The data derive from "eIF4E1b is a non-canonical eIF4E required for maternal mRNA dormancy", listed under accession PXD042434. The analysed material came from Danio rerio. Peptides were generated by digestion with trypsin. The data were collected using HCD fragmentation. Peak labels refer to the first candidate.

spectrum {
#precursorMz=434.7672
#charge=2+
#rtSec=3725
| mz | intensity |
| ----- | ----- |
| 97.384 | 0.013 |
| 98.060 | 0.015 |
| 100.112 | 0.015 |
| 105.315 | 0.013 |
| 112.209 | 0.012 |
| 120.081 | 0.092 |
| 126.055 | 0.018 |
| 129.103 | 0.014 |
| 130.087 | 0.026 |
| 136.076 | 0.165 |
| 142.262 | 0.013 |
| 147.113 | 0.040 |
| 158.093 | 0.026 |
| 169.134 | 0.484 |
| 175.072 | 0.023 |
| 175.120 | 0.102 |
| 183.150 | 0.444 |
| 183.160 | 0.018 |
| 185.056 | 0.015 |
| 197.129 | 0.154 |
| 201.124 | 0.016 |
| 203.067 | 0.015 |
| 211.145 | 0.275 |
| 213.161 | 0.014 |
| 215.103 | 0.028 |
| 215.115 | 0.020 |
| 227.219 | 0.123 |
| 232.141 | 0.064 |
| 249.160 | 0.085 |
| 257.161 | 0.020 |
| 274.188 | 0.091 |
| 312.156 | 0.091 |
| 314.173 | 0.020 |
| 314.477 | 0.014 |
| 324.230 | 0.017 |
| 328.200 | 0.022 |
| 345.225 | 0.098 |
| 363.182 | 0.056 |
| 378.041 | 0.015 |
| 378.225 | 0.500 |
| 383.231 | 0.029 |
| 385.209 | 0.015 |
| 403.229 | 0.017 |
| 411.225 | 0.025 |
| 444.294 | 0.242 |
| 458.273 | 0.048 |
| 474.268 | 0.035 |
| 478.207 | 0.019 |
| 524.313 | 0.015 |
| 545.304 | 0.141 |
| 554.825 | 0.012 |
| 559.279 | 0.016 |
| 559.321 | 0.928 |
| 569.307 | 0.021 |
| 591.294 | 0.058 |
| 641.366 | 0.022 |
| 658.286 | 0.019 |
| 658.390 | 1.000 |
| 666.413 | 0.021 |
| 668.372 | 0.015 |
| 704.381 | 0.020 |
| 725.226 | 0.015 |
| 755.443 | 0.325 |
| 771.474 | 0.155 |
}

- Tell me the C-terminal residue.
  R, that is, arginine.

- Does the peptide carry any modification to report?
  No, none to report.

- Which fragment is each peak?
  y1: 175.120
y2: 232.141
y3: 345.225
y4: 444.294
y5: 559.321
y6: 658.390
y7: 755.443
y7 2+: 378.225
b2: 211.145
b5: 524.313
y1-NH3: 158.093
y2-NH3: 215.115
y3-NH3: 328.200
y6-NH3: 641.366
a2: 183.150
int PV-CO: 169.134
int PV: 197.129
int VL: 213.161
int VD: 215.103
int PVD: 312.156
int VDV: 314.173
int DVLG: 385.209
int PVDV: 411.225

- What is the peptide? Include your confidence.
  LPVDVLGR
Conf.: very strong
Alternatives: -

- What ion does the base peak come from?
  The ion at m/z 658.390 is y6, corresponding to the last 6 residues (VDVLGR), charge 1+.

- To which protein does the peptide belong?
  Epidermal growth factor receptor substrate 15 isoform X1 (eps15, A0ACD6B674), residues 157 to 164 (not unique: other genes encoding it, 1).

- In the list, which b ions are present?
  b2 and b5.